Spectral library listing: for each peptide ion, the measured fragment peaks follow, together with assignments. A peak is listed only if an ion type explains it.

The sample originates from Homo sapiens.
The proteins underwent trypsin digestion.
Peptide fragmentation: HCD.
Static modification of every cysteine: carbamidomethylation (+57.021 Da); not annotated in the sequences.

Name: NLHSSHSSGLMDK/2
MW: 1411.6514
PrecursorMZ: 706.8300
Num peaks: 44
104.05 6 M immonium
110.07 100 H immonium
129.10 29 y1-H2O
130.09 24 y1-NH3
147.11 39 y1
200.14 50 a2
225.10 29 int(HS)
228.13 8 b2
244.13 8 y2-H2O
251.15 8 int(LH)
262.14 57 y2
312.13 9 int(HSS)
347.18 44 b3-H2O
348.17 9 b3-NH3
365.19 43 b3
393.18 36 y3
445.20 14 b9-H2O^2+
452.22 15 b4
454.20 22 b9^2+
510.75 8 b10^2+
521.24 9 b5-H2O
524.74 7 y10^2+
563.29 13 y5
584.26 37 y11-H2O^2+
593.27 86 y11^2+
633.78 7 b12^2+
649.81 7 y12^2+
650.32 25 y6
676.31 7 b6
697.83 11 precursor-H2O^2+
698.32 22 precursor-NH3^2+
737.35 35 y7
763.35 7 b7
874.41 27 y8
907.40 12 b9
961.44 38 y9
992.49 10 a10
1020.48 20 b10
1030.46 12 y10-H2O
1048.47 89 y10
1151.52 8 b11
1167.52 7 y11-H2O
1185.53 31 y11
1266.55 6 b12
P(correct): 0.99

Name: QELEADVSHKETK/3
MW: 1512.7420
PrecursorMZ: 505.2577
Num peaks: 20
110.07 12 H immonium
129.10 46 y1-H2O
130.09 8 y1-NH3
147.11 7 y1
230.12 9 a2
240.10 17 b2-H2O
243.13 10 int(EL)
248.16 13 y2
354.17 8 b3-NH3
414.73 37 y7^2+
498.76 13 y9-H2O^2+
499.25 100 precursor-H2O^3+
507.77 57 y9^2+
563.28 58 y10-H2O^2+
572.29 37 y10^2+
628.83 18 y11^2+
642.35 13 y5
668.30 32 b6-H2O
693.36 12 y12^2+
729.39 34 y6
P(correct): 0.99